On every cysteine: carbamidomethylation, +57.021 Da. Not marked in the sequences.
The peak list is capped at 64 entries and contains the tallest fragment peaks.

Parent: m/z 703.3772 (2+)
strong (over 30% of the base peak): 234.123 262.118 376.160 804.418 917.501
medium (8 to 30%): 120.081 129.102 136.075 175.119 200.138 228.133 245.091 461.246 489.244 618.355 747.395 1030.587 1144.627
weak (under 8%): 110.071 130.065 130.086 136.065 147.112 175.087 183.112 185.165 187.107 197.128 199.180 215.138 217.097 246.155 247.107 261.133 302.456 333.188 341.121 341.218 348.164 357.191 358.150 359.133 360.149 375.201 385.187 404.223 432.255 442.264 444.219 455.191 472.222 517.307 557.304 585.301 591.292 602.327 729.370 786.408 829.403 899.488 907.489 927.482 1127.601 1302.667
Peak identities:
mz,ion
120.081,imm F
175.119,y1
197.128,internal-TL-H2O
200.138,internal-NI-CO
215.138,internal-TL
228.133,internal-NI
234.123,a2
245.091,b2-NH3
246.155,y2
262.118,b2
333.188,y3
341.218,internal-NII
348.164,a3
358.150,b3-H2O
359.133,b3-NH3
375.201,internal-FNI
376.160,b3
404.223,y4
461.246,a4
472.222,b4-NH3
489.244,b4
517.307,y5
585.301,b5-NH3
602.327,b5
618.355,y6
747.395,y7
786.408,y8-H2O
804.418,y8
899.488,y9-H2O
917.501,y9
1030.587,y10
1127.601,y11-NH3
1144.627,y11
Candidates, best first:
1) NFNIIGETLASAR [almost certain, 99%]
Mods: none | Calculated mass: 1404.7361 Da | Precursor mass error: +2.6 ppm | Backbone bonds with an ion: 11 of 12 | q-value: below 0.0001 | From protein: Aldehyde dehydrogenase domain-containing protein (100113596, A0A7M7QFQ1) | Species: Nasonia vitripennis | Stretches of unproven order: N1-F2

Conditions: The sample originates from Nasonia vitripennis. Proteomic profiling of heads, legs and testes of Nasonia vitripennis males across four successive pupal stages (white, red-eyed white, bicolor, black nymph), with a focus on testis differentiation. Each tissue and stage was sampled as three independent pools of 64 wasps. Protease: trypsin. Measured on Q Exactive HF.